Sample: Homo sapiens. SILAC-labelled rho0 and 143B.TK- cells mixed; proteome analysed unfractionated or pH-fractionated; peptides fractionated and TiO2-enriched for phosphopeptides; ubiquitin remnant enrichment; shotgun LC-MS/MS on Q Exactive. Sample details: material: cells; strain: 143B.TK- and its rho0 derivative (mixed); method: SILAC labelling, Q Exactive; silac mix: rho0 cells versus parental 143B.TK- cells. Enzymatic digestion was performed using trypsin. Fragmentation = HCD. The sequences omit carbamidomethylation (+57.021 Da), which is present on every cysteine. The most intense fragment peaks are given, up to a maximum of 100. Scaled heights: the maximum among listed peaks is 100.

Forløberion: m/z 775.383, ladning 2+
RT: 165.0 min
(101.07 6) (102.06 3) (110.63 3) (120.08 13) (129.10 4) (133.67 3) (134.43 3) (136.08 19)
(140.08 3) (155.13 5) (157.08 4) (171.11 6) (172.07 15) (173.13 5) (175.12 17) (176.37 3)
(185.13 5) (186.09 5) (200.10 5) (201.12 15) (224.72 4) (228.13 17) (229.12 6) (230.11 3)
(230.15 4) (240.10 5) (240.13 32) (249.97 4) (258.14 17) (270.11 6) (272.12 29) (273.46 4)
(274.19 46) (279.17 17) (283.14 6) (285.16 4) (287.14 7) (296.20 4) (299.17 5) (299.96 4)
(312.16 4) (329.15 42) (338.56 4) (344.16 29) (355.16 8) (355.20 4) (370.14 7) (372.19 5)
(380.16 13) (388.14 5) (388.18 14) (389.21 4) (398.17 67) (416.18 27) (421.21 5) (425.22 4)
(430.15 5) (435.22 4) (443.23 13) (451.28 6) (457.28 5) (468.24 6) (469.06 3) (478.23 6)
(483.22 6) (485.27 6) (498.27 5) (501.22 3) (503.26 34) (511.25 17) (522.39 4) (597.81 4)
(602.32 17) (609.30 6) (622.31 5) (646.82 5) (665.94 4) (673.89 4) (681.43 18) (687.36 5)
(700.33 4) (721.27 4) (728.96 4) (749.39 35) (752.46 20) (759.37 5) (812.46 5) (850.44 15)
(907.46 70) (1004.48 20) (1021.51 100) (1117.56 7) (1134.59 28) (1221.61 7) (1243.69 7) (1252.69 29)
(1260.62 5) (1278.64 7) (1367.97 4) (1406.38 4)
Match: (carb)-DLGSLNGTFVNDVR
Confidence: 0.99
PTMs: carbamylation on the N-terminus | Cleavages seen: 12 of 13 | Protein match: Centrosomal protein of 170 kDa (CEP170, Q5SW79) | Observed mass: 1548.751 Da | Stretches of unproven order: D1-L2
Marked peaks: [(1021.51, "y9"), (907.46, "y8"), (398.17, "b4-H2O"), (274.19, "y2"), (329.15, "b3"), (749.39, "y6"), (503.26, "y4"), (240.13, "int. LGS-H2O"), (272.12, "b2"), (1134.59, "y10"), (416.18, "b4"), (1004.48, "y9-NH3"), (175.12, "y1"), (228.13, "int. LN"), (602.32, "y5"), (258.14, "int. LGS"), (201.12, "int. SL"), (850.44, "y7"), (172.07, "int. NG"), (388.18, "a4"), (120.08, "F immonium"), (1117.56, "y10-NH3"), (1221.61, "y11"), (1278.64, "y12"), (171.11, "int. LG"), (173.13, "int. SL-CO"), (687.36, "y13-H2O(2+)"), (372.19, "y3-NH3"), (389.21, "y3"), (700.33, "b7"), (285.16, "int. LNG")]